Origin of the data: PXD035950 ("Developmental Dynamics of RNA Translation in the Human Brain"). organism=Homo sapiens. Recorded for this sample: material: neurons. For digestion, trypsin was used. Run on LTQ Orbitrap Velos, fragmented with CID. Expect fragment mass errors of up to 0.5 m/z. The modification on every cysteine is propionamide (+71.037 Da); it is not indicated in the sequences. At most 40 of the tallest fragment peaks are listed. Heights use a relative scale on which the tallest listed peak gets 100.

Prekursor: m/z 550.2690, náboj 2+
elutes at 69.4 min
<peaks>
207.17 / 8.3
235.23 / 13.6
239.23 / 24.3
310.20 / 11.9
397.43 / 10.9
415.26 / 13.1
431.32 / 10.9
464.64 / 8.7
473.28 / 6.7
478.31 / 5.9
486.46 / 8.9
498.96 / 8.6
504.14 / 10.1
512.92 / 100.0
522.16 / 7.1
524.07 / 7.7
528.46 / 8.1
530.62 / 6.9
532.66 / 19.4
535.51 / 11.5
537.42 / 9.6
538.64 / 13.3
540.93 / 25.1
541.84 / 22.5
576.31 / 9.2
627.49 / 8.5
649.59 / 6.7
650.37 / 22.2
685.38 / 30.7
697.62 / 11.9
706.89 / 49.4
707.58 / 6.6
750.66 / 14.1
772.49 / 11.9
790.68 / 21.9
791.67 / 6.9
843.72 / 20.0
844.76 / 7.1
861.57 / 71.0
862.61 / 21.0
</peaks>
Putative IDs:
1. LTISPDYAYG [confident, 99%]
Elemental formula: C51H74N10O17 | Calculated mass: 1098.5233 Da | Matched intensity: 30% | Cleavages seen: 4 of 9 | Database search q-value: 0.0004 | Measured neutral mass: 1098.523 Da | Order not shown by the fragments: L1-S4, P5-D6, Y9-G10
Matched peaks:
861.57 → b(8)
685.38 → y(6)
239.23 → y(2)
862.61 → b(8) isotope
415.26 → b(4)
772.49 → y(7) or b(7)-H2O
310.20 → y(3)
397.43 → b(4)-H2O
627.49 → b(6)
473.28 → y(4)